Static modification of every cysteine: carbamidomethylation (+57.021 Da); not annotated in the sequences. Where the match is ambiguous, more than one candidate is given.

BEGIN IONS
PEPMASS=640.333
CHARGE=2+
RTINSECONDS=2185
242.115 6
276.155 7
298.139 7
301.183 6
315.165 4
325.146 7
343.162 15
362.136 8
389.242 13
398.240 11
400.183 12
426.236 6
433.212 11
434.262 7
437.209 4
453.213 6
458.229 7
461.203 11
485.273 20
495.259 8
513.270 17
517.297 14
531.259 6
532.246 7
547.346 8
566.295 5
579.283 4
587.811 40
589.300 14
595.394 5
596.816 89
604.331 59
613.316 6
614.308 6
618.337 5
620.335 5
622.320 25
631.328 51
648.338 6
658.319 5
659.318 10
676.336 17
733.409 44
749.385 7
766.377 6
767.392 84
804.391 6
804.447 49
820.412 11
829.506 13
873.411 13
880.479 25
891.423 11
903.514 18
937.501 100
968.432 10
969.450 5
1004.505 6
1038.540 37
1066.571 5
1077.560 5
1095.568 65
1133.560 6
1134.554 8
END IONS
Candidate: SPGTGLYSQLEK
How sure: confident, 99%
Monoisotopic mass: 1278.6456 Da; Measured neutral mass: 1278.651 Da
What each peak is:
242.12	b(3)
276.16	y(2)
315.17	a(4)
325.15	b(4)-18
343.16	b(4)
389.24	y(3)
400.18	b(5)
426.24	int(PGTGL)
485.27	a(6)
495.26	b(6)-18
513.27	b(6)
517.30	y(4)
587.81	y(11)-18^2+
589.30	int(PGTGLY)
596.82	y(11)^2+
604.33	y(5)
631.33	precursor-18^2+
648.34	a(7)
658.32	b(7)-18
676.34	b(7)
749.39	y(6)-18
767.39	y(6)
873.41	b(9)-18
880.48	y(7)
891.42	b(9)
937.50	y(8)
1004.51	b(10)
1038.54	y(9)
1077.56	y(10)-18
1095.57	y(10)
1133.56	b(11)
1134.55	b(11) iso1

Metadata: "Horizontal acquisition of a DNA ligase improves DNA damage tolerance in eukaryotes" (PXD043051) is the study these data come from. Species sampled: Adineta vaga. Recorded for this sample: material: whole animal soluble protein extract. Proteolytic enzyme: trypsin. Which instrument? timsTOF Pro.